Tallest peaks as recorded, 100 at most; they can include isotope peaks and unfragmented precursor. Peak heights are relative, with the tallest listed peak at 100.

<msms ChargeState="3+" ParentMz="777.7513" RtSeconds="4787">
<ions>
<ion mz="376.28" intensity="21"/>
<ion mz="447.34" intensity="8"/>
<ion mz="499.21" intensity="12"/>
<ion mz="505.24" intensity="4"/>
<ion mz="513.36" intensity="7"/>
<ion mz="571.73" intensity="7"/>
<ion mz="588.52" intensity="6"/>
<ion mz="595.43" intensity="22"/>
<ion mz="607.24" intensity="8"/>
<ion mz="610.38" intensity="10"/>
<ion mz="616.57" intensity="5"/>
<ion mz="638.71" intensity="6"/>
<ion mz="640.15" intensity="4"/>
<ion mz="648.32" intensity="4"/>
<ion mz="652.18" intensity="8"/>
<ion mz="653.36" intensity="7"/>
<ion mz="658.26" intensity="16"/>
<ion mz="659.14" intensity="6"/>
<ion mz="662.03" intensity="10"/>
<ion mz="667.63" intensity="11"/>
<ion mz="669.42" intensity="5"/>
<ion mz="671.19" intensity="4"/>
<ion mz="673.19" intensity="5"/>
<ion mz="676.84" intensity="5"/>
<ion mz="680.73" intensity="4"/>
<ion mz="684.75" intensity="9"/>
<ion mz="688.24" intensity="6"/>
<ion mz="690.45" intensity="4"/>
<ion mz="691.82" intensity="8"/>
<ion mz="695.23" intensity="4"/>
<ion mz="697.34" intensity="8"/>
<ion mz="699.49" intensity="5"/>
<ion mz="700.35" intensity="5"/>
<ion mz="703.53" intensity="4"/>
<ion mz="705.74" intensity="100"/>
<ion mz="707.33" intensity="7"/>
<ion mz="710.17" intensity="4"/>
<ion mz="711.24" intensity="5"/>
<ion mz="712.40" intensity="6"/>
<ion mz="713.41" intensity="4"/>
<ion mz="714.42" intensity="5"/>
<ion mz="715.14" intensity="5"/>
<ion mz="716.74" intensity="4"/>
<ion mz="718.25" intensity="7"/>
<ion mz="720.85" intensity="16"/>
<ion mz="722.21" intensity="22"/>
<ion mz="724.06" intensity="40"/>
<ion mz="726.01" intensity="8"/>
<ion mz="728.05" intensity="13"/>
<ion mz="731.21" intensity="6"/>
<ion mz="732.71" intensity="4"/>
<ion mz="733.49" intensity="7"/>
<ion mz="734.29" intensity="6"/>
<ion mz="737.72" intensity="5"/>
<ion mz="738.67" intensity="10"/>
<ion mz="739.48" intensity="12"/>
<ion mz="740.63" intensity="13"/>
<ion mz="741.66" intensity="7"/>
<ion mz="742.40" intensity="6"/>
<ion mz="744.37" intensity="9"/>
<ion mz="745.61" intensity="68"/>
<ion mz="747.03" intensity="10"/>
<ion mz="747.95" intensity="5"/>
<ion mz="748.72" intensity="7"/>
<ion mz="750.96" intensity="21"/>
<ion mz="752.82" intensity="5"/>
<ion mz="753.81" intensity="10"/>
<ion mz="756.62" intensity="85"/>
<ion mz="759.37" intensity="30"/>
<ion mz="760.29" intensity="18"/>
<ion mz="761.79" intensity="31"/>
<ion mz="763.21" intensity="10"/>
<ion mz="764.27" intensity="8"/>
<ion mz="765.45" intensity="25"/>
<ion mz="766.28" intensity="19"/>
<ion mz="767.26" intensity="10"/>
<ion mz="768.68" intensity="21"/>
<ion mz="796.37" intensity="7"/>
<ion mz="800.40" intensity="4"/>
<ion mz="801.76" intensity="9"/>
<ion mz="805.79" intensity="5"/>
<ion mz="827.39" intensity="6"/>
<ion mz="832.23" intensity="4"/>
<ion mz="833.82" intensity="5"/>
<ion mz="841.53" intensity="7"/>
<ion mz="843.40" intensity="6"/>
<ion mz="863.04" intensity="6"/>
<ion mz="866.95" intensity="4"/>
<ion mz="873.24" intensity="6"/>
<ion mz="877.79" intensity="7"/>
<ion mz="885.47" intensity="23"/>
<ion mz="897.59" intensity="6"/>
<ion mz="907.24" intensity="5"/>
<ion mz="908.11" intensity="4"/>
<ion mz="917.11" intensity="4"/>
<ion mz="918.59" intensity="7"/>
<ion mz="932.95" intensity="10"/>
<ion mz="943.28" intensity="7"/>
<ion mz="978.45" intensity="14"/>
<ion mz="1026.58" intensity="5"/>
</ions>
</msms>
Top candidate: (tmt)-LAVGK(ac)TGQYSGIYDC(cam)AK(tmt) 99%
Modified residues: a TMT 6/10/11-plex tag on the N-terminus, acetylation on K5, carbamidomethylation on C15 and a TMT 6/10/11-plex tag on K17; Formula: C98[13C]8H169N23[15N]2O31S; Calculated mass: 2330.2346 Da; Precursor mass error: -1.1 ppm; Intensity explained: 24%; Species: Homo sapiens; Measured neutral mass: 2330.232 Da
Peak annotations:
y1	376.28
y2	447.34
b3	513.36
b9++	595.43
y3 or y14+++	607.24
b11++	667.63
y4	722.21
b12++	724.06
b5	740.63
b5 isotope	741.66
y11++	745.61
b6	841.53
y5	885.47
b16++	978.45
b8	1026.58

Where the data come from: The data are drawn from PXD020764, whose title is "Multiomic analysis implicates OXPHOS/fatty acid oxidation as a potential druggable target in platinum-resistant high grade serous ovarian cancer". Source species: Homo sapiens. Sample details: material: cells; health: high grade serous ovarian cancer; extract: acetyl-lysine peptide enrichment (acetylome); multiplexed conditions: cell line pairs (platinum-sensitive and resistant), carboplatin 8 h, 24 h or vehicle, plus bridge channel. Digestion protease: trypsin. Fragmentation: CID; instrument: Orbitrap Fusion. Fragment tolerance: 0.5 m/z.